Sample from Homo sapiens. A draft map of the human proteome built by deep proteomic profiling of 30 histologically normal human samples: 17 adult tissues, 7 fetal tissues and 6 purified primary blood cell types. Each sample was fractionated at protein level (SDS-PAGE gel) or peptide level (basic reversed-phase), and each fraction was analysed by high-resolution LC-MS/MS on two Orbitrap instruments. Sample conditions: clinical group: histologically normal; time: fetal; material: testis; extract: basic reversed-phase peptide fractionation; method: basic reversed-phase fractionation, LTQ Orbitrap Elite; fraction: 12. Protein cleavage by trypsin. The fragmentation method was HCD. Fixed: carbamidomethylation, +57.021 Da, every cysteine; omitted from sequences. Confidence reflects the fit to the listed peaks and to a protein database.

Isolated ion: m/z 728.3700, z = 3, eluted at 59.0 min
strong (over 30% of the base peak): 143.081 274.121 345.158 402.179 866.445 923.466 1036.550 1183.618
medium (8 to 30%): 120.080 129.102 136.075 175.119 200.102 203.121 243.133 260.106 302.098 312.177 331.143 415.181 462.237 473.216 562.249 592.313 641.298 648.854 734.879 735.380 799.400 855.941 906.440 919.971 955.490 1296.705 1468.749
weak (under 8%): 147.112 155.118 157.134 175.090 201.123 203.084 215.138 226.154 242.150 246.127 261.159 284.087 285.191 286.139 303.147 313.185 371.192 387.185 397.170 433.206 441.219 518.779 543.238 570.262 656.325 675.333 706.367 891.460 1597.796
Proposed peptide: [Carbamyl]-VMAGALEGDIFIGPKAEEHR
Reliability: 0.70
Other candidates: [Carbamyl]-VMAGALEGDLFIGPKAEEHR (0.25)
Assignments (best match):
120.080 imm F
143.081 b1
175.090 internal MA-CO
175.119 y1
200.102 internal AGA
203.084 internal MA
215.138 internal LE-CO
226.154 internal PK
242.150 internal GAL
243.133 internal LE
246.127 a2
260.106 internal MAG
261.159 internal IF
274.121 b2
284.087 internal EGD-H2O
286.139 internal GDI
302.098 internal EGD
312.177 y2
313.185 internal AGAL
331.143 internal MAGA
345.158 b3
371.192 internal GALE
402.179 b4
415.181 internal LEGD
433.206 internal GDIF
441.219 y3
462.237 y8²⁺
473.216 b5
518.779 y9²⁺
570.262 y4
592.313 y10²⁺
641.298 y5
648.854 y11²⁺
706.367 y12²⁺
734.879 y13²⁺
735.380 y13²⁺+i
799.400 y14²⁺
855.941 y15²⁺
866.445 y7
891.460 y16²⁺
906.440 y8-NH3
919.971 y17²⁺
923.466 y8
955.490 y18²⁺
1036.550 y9
1183.618 y10
1296.705 y11
1468.749 y13
1597.796 y14